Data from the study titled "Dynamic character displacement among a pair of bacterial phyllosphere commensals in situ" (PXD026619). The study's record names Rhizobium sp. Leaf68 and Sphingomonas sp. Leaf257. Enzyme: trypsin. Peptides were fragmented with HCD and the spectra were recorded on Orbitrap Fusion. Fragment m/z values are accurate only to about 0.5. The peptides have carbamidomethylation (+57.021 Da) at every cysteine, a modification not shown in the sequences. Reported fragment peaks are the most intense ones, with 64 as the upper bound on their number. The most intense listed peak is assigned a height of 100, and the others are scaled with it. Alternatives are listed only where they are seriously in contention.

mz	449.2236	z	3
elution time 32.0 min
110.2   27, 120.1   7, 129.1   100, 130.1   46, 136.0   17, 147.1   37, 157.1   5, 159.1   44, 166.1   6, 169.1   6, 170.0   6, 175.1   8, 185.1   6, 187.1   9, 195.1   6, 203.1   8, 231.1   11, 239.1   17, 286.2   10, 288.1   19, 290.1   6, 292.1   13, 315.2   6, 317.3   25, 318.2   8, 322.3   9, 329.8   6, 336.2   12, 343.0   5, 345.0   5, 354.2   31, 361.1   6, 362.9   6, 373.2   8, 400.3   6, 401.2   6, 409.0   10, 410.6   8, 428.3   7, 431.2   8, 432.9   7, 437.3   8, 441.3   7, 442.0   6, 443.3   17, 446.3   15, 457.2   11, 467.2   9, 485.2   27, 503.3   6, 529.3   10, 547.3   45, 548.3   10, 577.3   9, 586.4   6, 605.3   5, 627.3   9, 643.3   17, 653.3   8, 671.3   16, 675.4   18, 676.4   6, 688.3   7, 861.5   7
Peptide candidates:
#1 HTDMWKTEGLK (0.99)
Molecular formula: C59H92N16O18S
Explained intensity: 59%
Backbone bonds with an ion: 8 of 10
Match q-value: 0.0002
Neutral mass: 1344.649 Da
Order not shown by the fragments: H1-T2, G9-L10
What each peak is: 147.1 -> y1+, 317.3 -> y3+, 446.3 -> y4+, 547.3 -> y5+, 675.4 -> y6+, 861.5 -> y7+, 431.2 -> y7++, 288.1 -> y7+++, 239.1 -> b2+, 120.1 -> b2++, 354.2 -> b3+, 485.2 -> b4+, 671.3 -> b5+, 400.3 -> b6++, 129.1 -> y1-H2O+, 428.3 -> y4-H2O+, 529.3 -> y5-H2O+, 467.2 -> b4-H2O+, 653.3 -> b5-H2O+, 457.2 -> a4+, 336.2 -> b5++ or b3-H2O+, 443.3 -> precursor-H2O+++, 159.1 -> W immonium, 548.3 -> y5+ iso1, 676.4 -> y6+ iso1